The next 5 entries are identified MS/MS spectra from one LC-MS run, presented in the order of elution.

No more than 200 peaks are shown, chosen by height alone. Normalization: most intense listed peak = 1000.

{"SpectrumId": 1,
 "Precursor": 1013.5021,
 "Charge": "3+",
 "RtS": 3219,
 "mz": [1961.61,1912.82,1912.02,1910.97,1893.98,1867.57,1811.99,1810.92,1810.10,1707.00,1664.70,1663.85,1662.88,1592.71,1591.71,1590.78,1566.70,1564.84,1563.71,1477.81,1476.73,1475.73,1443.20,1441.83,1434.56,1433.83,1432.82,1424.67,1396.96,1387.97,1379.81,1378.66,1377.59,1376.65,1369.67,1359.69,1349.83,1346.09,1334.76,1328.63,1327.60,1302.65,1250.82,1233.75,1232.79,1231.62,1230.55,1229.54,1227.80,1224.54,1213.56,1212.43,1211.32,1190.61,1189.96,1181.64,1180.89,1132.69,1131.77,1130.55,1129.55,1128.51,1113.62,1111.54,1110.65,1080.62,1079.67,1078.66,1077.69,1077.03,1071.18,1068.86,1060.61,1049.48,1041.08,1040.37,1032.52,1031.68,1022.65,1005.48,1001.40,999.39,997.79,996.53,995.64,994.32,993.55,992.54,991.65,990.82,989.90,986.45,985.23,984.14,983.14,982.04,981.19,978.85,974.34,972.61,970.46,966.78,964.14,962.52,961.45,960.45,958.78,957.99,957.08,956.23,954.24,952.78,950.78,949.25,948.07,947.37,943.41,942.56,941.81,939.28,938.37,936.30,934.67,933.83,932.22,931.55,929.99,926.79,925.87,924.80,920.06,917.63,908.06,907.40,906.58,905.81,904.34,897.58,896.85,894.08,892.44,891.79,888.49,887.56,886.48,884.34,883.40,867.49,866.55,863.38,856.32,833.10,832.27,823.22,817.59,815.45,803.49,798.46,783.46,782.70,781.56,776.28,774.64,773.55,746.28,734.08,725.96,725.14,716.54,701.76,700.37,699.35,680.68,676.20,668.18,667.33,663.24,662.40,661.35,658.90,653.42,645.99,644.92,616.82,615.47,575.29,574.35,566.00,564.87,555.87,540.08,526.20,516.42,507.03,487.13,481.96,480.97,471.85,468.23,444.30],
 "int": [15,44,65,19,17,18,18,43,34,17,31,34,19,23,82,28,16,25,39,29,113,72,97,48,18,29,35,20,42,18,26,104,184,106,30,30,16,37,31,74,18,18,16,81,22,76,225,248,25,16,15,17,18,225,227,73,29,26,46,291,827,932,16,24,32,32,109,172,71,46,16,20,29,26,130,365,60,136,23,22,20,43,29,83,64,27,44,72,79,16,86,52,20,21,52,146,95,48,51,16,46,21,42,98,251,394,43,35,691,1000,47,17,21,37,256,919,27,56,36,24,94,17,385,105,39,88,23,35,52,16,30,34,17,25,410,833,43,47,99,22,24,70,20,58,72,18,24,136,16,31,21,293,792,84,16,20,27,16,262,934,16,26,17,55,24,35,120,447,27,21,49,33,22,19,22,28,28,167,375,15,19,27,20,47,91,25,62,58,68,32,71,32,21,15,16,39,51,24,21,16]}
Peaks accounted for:
574.35: y5
661.35: y6
776.28: y7
863.38: y8
960.45: y9
1128.51: y11
1229.54: y12
615.47: y12²⁺
1376.65: y13
1475.73: y14
1590.78: y15
981.19: y19²⁺
803.49: b3
991.65: b5
1078.66: b6
725.14: b10²⁺
1563.71: b11
782.70: b11²⁺
1662.88: b12
832.27: b12²⁺
905.81: b13²⁺
1910.97: b14
956.23: b14²⁺
1040.37: b16²⁺
1189.96: b19²⁺
1060.61: b6-H2O
823.22: b12-H2O²⁺
575.29: y5 13C
662.40: y6 13C
961.45: y9 13C
1079.67: b6 13C
1129.55: y11 13C
1230.55: y12 13C
1564.84: b11 13C
Call: [+229.1629]-SK[+229.1629]ETSSPGTDDVFTPAPSDSPSSQR
How sure: 99%
Next best: none found
Elemental formula: C122[13C]8H206N32[15N]2O49 | Calculated monoisotopic mass: 3037.4882 Da | Explained intensity: 47% | Protein: Sodium/hydrogen exchanger 1 (SLC9A1, P19634) | Protein's organism: Homo sapiens

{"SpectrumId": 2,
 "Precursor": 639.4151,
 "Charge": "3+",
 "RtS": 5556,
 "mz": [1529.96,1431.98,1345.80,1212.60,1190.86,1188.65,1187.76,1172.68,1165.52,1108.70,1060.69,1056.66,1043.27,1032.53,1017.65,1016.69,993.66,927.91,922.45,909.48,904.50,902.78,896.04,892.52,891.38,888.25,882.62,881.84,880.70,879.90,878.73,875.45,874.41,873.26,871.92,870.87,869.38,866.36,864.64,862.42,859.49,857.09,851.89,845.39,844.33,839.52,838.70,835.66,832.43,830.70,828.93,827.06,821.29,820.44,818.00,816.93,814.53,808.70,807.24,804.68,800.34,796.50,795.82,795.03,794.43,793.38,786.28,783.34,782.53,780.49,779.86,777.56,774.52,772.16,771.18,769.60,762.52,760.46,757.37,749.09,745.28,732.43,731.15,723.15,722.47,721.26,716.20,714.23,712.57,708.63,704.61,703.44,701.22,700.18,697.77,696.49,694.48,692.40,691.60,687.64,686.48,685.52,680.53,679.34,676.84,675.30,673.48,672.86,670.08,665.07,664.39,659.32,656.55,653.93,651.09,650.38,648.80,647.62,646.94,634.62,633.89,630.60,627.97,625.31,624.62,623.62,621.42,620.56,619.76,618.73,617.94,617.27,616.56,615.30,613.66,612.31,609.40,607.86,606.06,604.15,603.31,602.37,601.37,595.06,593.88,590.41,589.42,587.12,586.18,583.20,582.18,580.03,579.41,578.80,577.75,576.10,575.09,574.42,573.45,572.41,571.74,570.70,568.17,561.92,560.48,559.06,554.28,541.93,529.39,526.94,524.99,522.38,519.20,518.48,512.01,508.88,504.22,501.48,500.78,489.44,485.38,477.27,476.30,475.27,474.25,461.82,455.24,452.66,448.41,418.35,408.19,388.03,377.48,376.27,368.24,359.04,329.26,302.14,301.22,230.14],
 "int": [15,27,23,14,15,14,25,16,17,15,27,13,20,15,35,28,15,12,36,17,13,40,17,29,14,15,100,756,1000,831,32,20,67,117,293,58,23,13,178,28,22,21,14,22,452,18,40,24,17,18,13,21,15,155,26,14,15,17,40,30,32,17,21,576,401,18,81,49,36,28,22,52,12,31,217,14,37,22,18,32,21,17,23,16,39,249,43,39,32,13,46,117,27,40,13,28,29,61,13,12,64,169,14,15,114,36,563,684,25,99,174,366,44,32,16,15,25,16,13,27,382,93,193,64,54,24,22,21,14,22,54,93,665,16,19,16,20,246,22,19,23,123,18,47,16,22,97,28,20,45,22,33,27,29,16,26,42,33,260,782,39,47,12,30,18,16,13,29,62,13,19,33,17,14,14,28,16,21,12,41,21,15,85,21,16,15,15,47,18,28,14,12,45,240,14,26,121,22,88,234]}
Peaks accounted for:
376.27: y1
475.27: y2
572.41: y3
685.52: y4
794.43: y10²⁺
329.26: b1
476.30: b2
589.42: b3
703.44: b4
760.46: b5
616.56: b7²⁺
672.86: b8²⁺
771.18: b10²⁺
301.22: a1
721.26: y9²⁺ or b9²⁺
477.27: b2 13C
573.45: y3 13C
590.41: b3 13C
704.61: b4 13C
Call: [+229.1629]-VFLNGNK[+229.1629]LPVK[+229.1629]
How sure: 99%
Next best: none found
Elemental formula: C82[13C]12H157N18[15N]3O20 | Calculated monoisotopic mass: 1915.2227 Da | Explained intensity: 28% | Protein: DNA topoisomerase 2-alpha (TOP2A, P11388) | Protein's organism: Homo sapiens

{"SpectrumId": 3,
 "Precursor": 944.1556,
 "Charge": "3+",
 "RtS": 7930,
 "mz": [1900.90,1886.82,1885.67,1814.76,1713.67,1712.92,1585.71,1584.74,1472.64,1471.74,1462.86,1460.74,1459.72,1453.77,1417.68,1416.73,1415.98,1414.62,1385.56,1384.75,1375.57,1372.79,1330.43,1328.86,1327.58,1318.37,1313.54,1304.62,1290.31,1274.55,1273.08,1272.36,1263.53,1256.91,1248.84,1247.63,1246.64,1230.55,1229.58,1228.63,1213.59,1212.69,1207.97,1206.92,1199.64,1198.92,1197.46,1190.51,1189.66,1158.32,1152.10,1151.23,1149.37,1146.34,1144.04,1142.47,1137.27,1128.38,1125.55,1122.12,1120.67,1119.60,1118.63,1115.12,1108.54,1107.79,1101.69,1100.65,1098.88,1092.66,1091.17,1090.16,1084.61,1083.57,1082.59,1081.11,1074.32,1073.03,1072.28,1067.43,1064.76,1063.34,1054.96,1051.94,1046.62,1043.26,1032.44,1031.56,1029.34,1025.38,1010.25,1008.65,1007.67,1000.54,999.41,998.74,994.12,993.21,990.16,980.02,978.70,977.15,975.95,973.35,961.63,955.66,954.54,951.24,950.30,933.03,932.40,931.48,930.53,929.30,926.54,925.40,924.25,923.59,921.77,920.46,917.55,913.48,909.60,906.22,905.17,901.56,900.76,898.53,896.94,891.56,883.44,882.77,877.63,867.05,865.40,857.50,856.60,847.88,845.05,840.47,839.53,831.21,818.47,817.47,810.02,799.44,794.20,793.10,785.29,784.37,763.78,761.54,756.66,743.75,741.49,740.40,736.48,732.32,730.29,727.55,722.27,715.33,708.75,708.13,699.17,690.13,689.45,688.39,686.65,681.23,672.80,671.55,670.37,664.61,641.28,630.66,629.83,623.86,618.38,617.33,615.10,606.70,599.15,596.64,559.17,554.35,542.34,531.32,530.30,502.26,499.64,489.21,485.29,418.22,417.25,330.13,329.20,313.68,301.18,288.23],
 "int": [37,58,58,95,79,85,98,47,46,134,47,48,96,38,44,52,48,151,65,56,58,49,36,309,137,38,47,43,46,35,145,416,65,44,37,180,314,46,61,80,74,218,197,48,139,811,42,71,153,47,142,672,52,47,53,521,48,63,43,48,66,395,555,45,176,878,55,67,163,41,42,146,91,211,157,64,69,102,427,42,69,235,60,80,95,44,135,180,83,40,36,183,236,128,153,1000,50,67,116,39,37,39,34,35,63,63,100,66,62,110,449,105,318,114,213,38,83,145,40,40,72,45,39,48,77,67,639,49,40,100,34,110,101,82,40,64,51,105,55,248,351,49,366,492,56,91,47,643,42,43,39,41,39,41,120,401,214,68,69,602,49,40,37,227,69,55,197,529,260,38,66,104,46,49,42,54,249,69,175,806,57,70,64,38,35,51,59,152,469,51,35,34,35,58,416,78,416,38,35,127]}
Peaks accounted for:
288.23: y2
417.25: y3
530.30: y4
617.33: y5
688.39: y6
817.47: y7
930.53: y8
1031.56: y9
1118.63: y10
1246.64: y11
1416.73: y13
810.02: y15²⁺
329.20: b1
554.35: b3
740.40: b5
839.53: b6
954.54: b7
1083.57: b8
1212.69: b9
1327.58: b10
1414.62: b11
1471.74: b12
736.48: b12²⁺
1584.74: b13
793.10: b13²⁺
1712.92: b14
900.76: b15²⁺
1900.90: b16
1007.67: b17²⁺
1072.28: b18²⁺
1107.79: b19²⁺
1151.23: b20²⁺
1207.97: b21²⁺
1272.36: b22²⁺
1328.86: b23²⁺
670.37: y6-H2O
799.44: y7-H2O
913.48: y8-NH3
1228.63: y11-H2O
671.55: y12-H2O²⁺
727.55: b12-H2O²⁺
847.88: b14-H2O²⁺
891.56: b15-H2O²⁺
998.74: b17-H2O²⁺
926.54: a7
418.22: y3 13C
531.32: y4 13C
618.38: y5 13C
689.45: y6 13C
741.49: b5 13C
931.48: y8 13C
955.66: b7 13C
1032.44: y9 13C
1084.61: b8 13C
1119.60: y10 13C
1213.59: b9 13C
1229.58: y11-H2O 13C
1247.63: y11 13C
1417.68: y13 13C
1472.64: b12 13C
Call: [+229.1629]-VPQSVVDEEDSGLQSTLEASLELR
How sure: 99%
Next best: none found
Elemental formula: C117[13C]4H201N30[15N]O46 | Calculated monoisotopic mass: 2829.4447 Da | Explained intensity: 57% | Protein: ATP-dependent RNA helicase DDX54 (DDX54, Q8TDD1) | Protein's organism: Homo sapiens

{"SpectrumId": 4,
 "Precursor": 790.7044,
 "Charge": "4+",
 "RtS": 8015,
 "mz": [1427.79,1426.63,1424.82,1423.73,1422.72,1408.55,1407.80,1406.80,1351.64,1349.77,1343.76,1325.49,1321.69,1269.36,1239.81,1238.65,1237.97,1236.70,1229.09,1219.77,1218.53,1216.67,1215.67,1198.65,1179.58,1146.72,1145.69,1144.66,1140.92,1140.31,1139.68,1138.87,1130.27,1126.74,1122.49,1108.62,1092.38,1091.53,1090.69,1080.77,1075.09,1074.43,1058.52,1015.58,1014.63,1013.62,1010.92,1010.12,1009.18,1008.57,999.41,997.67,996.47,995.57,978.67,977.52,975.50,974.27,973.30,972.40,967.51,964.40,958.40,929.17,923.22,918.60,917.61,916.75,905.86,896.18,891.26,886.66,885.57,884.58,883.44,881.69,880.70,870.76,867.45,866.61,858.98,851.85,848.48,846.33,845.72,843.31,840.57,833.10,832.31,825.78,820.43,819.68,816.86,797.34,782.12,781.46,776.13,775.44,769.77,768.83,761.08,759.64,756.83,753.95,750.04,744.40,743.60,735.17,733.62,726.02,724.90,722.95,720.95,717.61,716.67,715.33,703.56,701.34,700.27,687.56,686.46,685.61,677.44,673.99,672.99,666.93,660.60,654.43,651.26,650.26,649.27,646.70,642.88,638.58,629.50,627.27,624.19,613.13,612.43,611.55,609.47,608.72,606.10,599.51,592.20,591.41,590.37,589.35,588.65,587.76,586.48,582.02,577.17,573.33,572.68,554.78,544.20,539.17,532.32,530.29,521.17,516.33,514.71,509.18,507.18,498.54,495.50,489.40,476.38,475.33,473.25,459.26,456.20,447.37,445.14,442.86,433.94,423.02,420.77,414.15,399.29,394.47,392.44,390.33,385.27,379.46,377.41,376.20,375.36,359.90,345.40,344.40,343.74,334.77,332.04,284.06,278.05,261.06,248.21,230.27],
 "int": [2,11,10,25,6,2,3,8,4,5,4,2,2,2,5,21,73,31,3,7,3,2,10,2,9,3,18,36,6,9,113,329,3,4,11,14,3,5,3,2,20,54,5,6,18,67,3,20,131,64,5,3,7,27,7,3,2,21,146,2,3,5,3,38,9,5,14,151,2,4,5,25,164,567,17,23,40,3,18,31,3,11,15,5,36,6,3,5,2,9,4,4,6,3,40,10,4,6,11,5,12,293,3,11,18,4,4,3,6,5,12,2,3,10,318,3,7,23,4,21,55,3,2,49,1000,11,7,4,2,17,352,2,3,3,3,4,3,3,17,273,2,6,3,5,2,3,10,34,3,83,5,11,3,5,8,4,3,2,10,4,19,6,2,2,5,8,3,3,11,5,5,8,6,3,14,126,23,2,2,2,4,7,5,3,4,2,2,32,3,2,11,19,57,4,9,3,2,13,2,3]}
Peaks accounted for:
376.20: y1
589.35: y4
686.46: y5
343.74: y5²⁺
884.58: y7
442.86: y7²⁺
1013.62: y8
1144.66: y9
880.70: b6
845.72: b14²⁺
916.75: b16²⁺
973.30: b17²⁺
1008.57: b18²⁺
1074.43: b19²⁺
1138.87: b20²⁺
1237.97: b22²⁺
866.61: y7-H2O
995.57: y8-H2O
590.37: y4 13C
687.56: y5 13C
867.45: y7-H2O 13C
881.69: b6 13C
885.57: y7 13C
996.47: y8-H2O 13C
1014.63: y8 13C
1145.69: y9 13C
Call: [+229.1629]-GLQVRPAPLSAELQAALAMEPTPGGVK[+229.1629]
How sure: 99%
Next best: none found
Elemental formula: C135[13C]8H241N35[15N]2O40S | Calculated monoisotopic mass: 3158.7891 Da | Explained intensity: 37% | Protein: Diphosphomevalonate decarboxylase (MVD, P53602) | Protein's organism: Homo sapiens

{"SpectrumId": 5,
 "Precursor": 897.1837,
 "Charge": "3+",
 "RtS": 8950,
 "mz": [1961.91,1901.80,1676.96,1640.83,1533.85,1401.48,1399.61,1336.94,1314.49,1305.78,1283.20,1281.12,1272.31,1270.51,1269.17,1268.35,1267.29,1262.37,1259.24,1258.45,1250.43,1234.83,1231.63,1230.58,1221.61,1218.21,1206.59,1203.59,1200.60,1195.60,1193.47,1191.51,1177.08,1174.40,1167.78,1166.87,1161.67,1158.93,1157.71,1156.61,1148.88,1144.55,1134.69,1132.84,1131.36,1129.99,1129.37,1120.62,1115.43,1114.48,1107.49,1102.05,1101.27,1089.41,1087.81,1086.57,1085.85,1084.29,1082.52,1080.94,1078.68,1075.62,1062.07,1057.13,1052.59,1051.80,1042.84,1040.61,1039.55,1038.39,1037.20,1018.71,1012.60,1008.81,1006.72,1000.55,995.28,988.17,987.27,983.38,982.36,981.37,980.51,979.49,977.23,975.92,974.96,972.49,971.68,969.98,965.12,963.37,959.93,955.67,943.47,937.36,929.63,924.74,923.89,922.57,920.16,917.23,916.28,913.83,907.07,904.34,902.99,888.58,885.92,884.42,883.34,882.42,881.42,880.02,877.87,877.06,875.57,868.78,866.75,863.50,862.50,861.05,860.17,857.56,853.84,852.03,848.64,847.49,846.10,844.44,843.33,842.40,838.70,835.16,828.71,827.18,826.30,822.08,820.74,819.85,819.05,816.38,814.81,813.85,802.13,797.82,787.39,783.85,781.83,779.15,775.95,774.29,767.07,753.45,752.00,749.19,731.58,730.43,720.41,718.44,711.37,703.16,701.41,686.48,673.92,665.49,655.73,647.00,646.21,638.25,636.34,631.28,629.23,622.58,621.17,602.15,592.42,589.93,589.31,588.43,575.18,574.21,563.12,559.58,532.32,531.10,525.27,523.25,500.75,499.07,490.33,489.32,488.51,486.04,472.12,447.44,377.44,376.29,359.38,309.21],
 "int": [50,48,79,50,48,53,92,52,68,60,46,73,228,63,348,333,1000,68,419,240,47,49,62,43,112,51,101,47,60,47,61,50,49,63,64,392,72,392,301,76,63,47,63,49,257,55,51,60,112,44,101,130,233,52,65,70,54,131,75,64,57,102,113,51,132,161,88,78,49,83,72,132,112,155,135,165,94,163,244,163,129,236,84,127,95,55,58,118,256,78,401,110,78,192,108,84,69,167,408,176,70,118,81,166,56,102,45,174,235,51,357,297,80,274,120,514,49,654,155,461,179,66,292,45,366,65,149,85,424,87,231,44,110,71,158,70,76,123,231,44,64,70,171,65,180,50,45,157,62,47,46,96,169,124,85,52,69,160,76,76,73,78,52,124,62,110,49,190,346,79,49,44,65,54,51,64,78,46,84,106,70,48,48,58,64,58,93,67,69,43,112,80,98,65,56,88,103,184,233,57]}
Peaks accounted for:
376.29: y1
588.43: y3
646.21: y7²⁺
767.07: y9²⁺
860.17: y10²⁺
923.89: y11²⁺
631.28: b4
730.43: b5
971.68: b7
1399.61: b10
922.57: b12²⁺
987.27: b13²⁺
1051.80: b14²⁺
1101.27: b15²⁺
913.83: b12-H2O²⁺
1042.84: b14-H2O²⁺
1157.71: b8 or b16²⁺
731.58: b5 13C
972.49: b7 13C
Call: [+229.1629]-EANSVLQWLESK[+229.1629]EEVLK[+229.1629]
How sure: 99%
Next best: none found
Elemental formula: C113[13C]12H204N25[15N]3O36 | Calculated monoisotopic mass: 2688.5307 Da | Explained intensity: 14% | Protein: Microtubule-actin cross-linking factor 1, isoforms 1/2/3/4/5 (MACF1, Q9UPN3) | Protein's organism: Homo sapiens

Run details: Source organism: Homo sapiens. Sample conditions: fraction: 17. Digestion of the proteins employed trypsin. MS instrument: Orbitrap Fusion Lumos | fragmentation: CID. Low-resolution MS/MS; allow 0.5 m/z on fragment masses.